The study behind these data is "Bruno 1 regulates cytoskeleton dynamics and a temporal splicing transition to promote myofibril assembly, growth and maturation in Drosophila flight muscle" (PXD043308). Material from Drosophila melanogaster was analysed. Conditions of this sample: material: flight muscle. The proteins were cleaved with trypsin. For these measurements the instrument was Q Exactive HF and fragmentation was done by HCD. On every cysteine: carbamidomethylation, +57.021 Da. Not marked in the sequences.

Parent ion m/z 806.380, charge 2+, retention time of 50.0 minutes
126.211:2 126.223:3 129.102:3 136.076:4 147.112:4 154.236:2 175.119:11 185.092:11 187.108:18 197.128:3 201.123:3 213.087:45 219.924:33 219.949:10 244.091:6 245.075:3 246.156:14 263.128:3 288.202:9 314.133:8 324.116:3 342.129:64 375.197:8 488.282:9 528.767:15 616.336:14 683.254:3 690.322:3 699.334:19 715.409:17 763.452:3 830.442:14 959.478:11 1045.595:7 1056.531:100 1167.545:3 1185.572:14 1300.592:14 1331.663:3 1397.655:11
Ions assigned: y1 +R = 175.119; y2 +A = 246.156; y3 +E = 375.197; y4 +I = 488.282; y5 +Q = 616.336; y6 +V = 715.409; y7 +D = 830.442; y8 +E = 959.478; y9 +P = 1056.531; y9++ = 528.767; y10 +E = 1185.572; y11 +D = 1300.592; y12 +P = 1397.655; y12++ = 699.334; y12-H2O++ = 690.322; a2 = 187.108; internal PD-CO = 185.092; internal VP = 197.128; internal PD = 213.087; internal DE = 245.075; internal PDE-H2O = 324.116; internal PDE = 342.129; internal PDEPED = 683.254
Possible sequences:
1) DVPDEPEDVQIEAR | 99%
Modified residues: none | Formula: C67H106N18O28 | Theoretical neutral mass: 1610.7424 Da | Matched intensity: 80% | Backbone bonds with an ion: 12 of 13 | Observed mass: 1610.745 Da | Order taken from the database: D1-V2